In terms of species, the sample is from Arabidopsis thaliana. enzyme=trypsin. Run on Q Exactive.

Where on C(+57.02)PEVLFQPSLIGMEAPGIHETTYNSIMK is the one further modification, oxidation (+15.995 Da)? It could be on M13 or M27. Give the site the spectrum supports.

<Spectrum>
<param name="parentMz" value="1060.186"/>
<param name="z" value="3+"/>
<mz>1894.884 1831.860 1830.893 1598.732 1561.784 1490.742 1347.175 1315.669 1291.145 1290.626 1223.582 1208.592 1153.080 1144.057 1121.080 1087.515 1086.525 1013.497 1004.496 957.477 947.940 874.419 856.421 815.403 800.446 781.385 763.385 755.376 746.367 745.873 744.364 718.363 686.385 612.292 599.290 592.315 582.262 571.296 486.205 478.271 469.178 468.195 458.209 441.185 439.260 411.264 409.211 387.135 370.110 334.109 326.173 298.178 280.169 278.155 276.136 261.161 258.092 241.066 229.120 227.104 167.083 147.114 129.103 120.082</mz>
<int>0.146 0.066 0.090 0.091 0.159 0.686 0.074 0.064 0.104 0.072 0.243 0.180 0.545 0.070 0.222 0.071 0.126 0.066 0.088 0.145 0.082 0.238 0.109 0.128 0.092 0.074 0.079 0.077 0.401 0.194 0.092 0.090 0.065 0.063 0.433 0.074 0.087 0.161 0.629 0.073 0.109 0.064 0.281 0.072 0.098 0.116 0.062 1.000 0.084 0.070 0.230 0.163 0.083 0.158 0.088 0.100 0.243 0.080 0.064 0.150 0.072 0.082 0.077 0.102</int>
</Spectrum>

There is a fit between y13++ at 745.873, y10+ at 1223.582 and y13+ at 1490.742 and M13, and none between y13++ at 745.873, y10+ at 1223.582 and y13+ at 1490.742 and M27. The site of modification is M13; the peptide is C(+57.02)PEVLFQPSLIGM(+15.99)EAPGIHETTYNSIMK.

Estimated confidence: 99%
Ions assigned:
147.114  y1+
278.155  y2+
478.271  y4+
592.315  y5+
755.376  y6+
856.421  y7+
957.477  y8+
1086.525  y9+
1223.582  y10+
612.292  y10++
1490.742  y13+
745.873  y13++
1561.784  y14+
781.385  y14++
1894.884  y17+
947.940  y17++
1004.496  y18++
1153.080  y21++
1290.626  y23++
1347.175  y24++
258.092  b2+
387.135  b3+
486.205  b4+
599.290  b5+
746.367  b6+
874.419  b7+
129.103  y1-H2O+
1144.057  y21-H2O++
1208.592  y22-NH3++
468.195  b4-H2O+
458.209  a4+
571.296  a5+
718.363  a6+
227.104  internal-PE
229.120  internal-EV
261.161  internal-LF
276.136  internal-FQ
280.169  internal-PSL-H2O
298.178  internal-PSL
326.173  internal-PEV
334.109  internal-GM(+15.99)E
411.264  internal-PSLI
439.260  internal-PEVL
120.082  F immonium